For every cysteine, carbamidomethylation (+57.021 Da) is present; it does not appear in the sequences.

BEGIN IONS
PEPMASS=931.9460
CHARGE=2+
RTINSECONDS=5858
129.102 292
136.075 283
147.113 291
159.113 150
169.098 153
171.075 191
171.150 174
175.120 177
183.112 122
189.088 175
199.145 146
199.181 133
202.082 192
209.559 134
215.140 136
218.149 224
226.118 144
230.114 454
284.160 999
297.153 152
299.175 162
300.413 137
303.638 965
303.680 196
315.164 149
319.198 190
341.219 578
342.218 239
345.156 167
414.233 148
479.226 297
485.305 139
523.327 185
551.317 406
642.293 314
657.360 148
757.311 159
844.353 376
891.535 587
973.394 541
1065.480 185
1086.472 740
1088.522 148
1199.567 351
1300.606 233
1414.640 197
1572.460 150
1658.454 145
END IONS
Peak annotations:
147.113 y1 +K
218.149 y2 +A
319.198 y3 +T
479.226 y4 +C
642.293 y5 +Y
757.311 y6 +D
844.353 y7 +S
973.394 y8 +E
1086.472 y9 +L
1199.567 y10 +L
1300.606 y11 +T
1414.640 y12 +N
189.088 b2 +ST
129.102 y1-H2O
171.075 b2-H2O
284.160 b3-H2O
215.140 int. TL
136.075 Y immonium
Call: STLFNTLLESDYCTAK - firm, 99%
Modified residues: only the fixed ones; Theoretical neutral mass: 1861.8768 Da; Explained intensity: 46%; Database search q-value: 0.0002; Observed mass: 1861.877 Da

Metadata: The study's record names Caenorhabditis elegans and Homo sapiens. Enzyme used for proteolysis: trypsin. The mass spectrometer used was Q Exactive HF, with HCD as the fragmentation method.